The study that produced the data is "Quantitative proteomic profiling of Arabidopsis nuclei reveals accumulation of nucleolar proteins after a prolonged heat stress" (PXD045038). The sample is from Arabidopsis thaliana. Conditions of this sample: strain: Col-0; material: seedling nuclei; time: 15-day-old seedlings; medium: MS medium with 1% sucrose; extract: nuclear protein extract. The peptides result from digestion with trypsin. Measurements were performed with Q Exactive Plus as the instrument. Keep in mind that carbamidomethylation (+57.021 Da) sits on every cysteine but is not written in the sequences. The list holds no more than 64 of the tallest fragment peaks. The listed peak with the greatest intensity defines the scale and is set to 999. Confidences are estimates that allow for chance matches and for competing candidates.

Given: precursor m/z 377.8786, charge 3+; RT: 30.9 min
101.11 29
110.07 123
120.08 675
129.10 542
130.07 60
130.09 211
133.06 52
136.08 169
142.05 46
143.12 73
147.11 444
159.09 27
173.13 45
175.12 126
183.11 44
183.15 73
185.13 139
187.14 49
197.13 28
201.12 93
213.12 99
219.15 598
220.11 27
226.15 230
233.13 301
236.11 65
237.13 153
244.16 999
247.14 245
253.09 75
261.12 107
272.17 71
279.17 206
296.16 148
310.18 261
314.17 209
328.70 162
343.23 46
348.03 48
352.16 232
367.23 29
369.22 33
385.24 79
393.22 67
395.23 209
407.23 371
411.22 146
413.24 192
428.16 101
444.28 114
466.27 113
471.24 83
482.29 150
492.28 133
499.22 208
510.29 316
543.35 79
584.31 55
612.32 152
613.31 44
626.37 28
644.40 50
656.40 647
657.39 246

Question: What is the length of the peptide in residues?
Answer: 9 residues long.

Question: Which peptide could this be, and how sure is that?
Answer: VHDFIIPYK
Confidence: confident

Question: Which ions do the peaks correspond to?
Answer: 101.11 [imm. K], 110.07 [imm. H], 120.08 [imm. F], 129.10 [y1-H2O], 130.09 [y1-NH3], 136.08 [imm. Y], 147.11 [y1], 237.13 [b2], 310.18 [y2], 352.16 [b3], 407.23 [y3], 499.22 [b4], 584.31 [a5], 612.32 [b5]

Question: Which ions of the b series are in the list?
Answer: b2, b3, b4 and b5.